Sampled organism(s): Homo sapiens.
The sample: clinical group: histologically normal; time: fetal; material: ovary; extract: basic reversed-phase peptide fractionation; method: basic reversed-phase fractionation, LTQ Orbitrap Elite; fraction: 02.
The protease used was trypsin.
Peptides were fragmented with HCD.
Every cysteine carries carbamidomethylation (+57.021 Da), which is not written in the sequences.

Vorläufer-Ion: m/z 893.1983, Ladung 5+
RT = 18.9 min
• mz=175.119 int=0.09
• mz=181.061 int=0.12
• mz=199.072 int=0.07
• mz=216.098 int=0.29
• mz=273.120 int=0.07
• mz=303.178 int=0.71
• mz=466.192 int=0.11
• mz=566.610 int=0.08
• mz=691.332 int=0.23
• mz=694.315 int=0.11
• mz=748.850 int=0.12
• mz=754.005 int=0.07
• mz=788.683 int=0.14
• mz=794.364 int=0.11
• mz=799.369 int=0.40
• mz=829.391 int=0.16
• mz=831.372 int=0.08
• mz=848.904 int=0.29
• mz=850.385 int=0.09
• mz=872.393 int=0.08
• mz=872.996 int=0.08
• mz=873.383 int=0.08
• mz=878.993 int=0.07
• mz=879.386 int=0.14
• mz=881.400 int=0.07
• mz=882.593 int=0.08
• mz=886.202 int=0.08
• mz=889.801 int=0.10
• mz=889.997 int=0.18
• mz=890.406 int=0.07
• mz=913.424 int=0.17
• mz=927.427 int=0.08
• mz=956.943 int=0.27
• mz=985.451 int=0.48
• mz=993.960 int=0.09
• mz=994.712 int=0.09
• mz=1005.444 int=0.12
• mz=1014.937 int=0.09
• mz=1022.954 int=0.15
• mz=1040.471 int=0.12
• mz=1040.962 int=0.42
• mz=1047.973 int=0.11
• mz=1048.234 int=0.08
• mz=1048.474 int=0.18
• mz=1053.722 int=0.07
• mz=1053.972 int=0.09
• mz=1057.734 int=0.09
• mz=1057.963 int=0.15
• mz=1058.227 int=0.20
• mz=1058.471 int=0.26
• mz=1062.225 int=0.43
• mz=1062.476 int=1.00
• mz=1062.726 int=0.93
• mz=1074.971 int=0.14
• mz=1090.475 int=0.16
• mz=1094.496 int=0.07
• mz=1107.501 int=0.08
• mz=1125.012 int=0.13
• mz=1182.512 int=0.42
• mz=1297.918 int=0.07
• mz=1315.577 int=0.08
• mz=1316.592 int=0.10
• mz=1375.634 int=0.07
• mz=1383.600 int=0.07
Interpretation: SQGTDNHREEAADNQRAEAPADQGSEVTDNQREEAVHDQR via the M+1 peak
Reliability: moderate
Alternative assignments: SQGTDNHREEAADNQRAEAPADQ[+0.9840]GSEVTDNQREEAVHDQR, very weak
Protein: Coiled-coil domain-containing protein 8 (CCDC8, Q9H0W5) | Taxon: Homo sapiens
Assignments (first sequence): 175.119: y1 +R | 303.178: y2 +Q | 691.332: y11^2 | 748.850: y12^2 +D | 799.369: y13^2 +T | 848.904: y14^2 +V | 913.424: y15^2 +E | 956.943: y16^2 +S | 985.451: y17^2 +G | 794.364: y21^3 | 216.098: b2 +SQ | 273.120: b3 +G | 1005.444: b18^2 | 1040.962: b19^2 +A | 694.315: b19^3 | 1125.012: b21^2 +PA | 1182.512: b22^2 +D | 788.683: b22^3 | 831.372: b23^3 +Q | 850.385: b24^3 +G | 879.386: b25^3 +S | 1040.471: y18-18^2 | 199.072: b2-17